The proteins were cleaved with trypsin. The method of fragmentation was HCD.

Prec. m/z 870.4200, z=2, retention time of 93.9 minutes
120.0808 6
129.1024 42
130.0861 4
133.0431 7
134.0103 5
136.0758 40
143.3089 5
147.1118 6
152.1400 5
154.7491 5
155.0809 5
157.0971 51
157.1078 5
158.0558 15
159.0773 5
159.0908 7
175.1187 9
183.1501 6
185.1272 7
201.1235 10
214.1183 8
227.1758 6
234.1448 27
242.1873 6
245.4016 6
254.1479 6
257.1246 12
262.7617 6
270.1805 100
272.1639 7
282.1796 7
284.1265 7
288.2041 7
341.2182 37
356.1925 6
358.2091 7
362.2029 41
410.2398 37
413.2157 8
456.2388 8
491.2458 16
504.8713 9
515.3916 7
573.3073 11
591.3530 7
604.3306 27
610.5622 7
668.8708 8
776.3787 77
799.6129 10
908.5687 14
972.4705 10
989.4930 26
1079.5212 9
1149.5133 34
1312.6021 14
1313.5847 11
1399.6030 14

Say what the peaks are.
y1 +K 147.1118 | y2 +S 234.1448 | y4 +GA 362.2029 | y5 +E 491.2458 | y6 +I 604.3306 | y8 +GD 776.3787 | y10 +NV 989.4930 | y11 +C[Carbamidomethyl] 1149.5133 | y13 +SY 1399.6030 | b1 +[Carbamyl]-L 157.0971 | b2 +I 270.1805 | b3 +A 341.2182 | y1-NH3 130.0861 | y10-NH3 972.4705 | b4-H2O 410.2398 | b5-H2O 573.3073 | a1 129.1024 | a2 242.1873 | internal AS 159.0773 | internal IA 185.1272 | internal NV 214.1183 | imm(C(cam)) 133.0431 | imm(Y) 136.0758

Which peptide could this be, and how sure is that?
#1 [Carbamyl]-LIASYC[Carbamidomethyl]NVGDIEGASK: 0.99

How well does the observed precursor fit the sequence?
m/z (calc) = 870.4171; error = +3.4 ppm.

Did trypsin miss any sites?
No site was missed.

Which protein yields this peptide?
Leucine-rich PPR motif-containing protein, mitochondrial (LRPPRC, P42704), residues 203 to 218.